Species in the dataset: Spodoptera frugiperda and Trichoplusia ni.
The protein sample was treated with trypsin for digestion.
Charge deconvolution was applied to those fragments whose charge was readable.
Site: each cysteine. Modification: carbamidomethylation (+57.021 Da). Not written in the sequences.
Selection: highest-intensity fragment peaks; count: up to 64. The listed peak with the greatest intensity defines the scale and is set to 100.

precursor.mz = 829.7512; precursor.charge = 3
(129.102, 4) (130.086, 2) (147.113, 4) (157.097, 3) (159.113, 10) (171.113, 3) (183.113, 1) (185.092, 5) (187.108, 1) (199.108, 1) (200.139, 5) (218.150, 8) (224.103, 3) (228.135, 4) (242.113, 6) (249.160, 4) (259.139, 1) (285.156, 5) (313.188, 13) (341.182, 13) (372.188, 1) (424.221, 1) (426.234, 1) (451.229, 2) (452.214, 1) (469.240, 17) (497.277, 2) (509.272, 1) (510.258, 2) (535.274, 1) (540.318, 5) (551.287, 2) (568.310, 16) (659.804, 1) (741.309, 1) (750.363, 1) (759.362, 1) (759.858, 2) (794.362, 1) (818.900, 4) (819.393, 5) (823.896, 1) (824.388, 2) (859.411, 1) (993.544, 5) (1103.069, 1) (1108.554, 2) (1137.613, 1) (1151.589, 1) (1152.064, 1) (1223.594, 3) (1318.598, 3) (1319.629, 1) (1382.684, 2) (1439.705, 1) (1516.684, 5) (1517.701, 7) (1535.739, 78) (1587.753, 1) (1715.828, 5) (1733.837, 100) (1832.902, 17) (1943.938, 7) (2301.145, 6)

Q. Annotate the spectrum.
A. 147.113 (y1 +K); 218.150 (y2 +A); 510.258 (y4 +YE); 993.544 (y8); 497.277 (y8++); 1108.554 (y9 +D); 1223.594 (y10 +D); 1535.739 (y13 +PSQ); 818.900 (y14++ +T); 1733.837 (y15 +P); 1832.902 (y16 +V); 2301.145 (y21); 187.108 (b2 +SV); 129.102 (y1-H2O); 130.086 (y1-NH3); 200.139 (y2-H2O); 1517.701 (y13-H2O); 759.362 (y13-H2O++); 759.858 (y13-NH3++); 1715.828 (y15-H2O); 1943.938 (y17-NH3); 509.272 (b6-H2O); 159.113 (a2); 157.097 (internal GV); 171.113 (internal PT-CO); 185.092 (internal PS); 199.108 (internal PT); 224.103 (internal PSG-H2O); 228.135 (internal VQ); 242.113 (internal PSG); 285.156 (internal GVQ); 341.182 (internal VPSG); 372.188 (internal SGVQ); 426.234 (internal QVPT); 469.240 (internal PSGVQ); 568.310 (internal PSGVQV)

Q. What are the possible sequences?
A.
* SVPSGVQVPTPSQDDVRVEYEAK | near certain, 99%

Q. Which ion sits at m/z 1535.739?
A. The identity of the m/z 1535.739 peak is y13: the last 13 residues (PSQDDVRVEYEAK), charge 1+.

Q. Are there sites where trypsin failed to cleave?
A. The count is 1, after R17.

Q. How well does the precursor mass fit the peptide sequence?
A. m/z (calc) = 829.7502; error = +1.2 ppm.